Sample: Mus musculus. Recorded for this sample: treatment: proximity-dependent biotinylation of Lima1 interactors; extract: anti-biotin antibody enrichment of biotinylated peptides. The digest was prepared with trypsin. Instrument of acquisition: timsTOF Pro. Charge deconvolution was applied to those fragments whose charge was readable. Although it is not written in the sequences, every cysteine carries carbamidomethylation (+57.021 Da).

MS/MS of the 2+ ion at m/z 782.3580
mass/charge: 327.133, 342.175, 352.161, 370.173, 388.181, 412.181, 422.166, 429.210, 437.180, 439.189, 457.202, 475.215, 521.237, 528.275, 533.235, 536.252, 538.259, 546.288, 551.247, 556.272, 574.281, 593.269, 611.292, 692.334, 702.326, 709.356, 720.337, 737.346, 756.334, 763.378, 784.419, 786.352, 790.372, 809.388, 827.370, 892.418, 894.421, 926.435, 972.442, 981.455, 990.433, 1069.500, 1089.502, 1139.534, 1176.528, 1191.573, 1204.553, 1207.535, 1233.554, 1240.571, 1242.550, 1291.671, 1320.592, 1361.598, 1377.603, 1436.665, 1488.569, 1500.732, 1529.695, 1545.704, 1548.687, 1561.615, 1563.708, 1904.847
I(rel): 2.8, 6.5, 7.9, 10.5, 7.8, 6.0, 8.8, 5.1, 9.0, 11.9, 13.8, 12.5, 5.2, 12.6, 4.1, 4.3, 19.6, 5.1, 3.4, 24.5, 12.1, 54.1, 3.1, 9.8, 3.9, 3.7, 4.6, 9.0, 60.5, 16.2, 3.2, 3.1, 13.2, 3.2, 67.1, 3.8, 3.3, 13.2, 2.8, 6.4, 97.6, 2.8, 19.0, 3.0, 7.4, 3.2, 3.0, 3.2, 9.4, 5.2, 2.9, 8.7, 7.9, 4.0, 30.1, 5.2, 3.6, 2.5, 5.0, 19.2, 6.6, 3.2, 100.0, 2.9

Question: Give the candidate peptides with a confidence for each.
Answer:
1. SVGSGSVYAYGVM(ox)DR, probability 99%

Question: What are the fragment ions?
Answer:
370.173 b5-H2O
388.181 b5
437.180 y3
457.202 b6-H2O
475.215 b6
536.252 y4
546.288 a7
556.272 b7-H2O
574.281 b7
593.269 y5
692.334 y6-CH4SO
737.346 b8
756.334 y6
790.372 b9-H2O
827.370 y7
926.435 y8-CH4SO
990.433 y8
1089.502 y9
1176.528 y10
1233.554 y11
1320.592 y12
1377.603 y13
1563.708 precursor

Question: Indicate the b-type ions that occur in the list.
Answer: b5, b6, b7 and b8.

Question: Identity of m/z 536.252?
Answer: m/z 536.252 = y4; the last 4 residues (VMDR), charge 1+.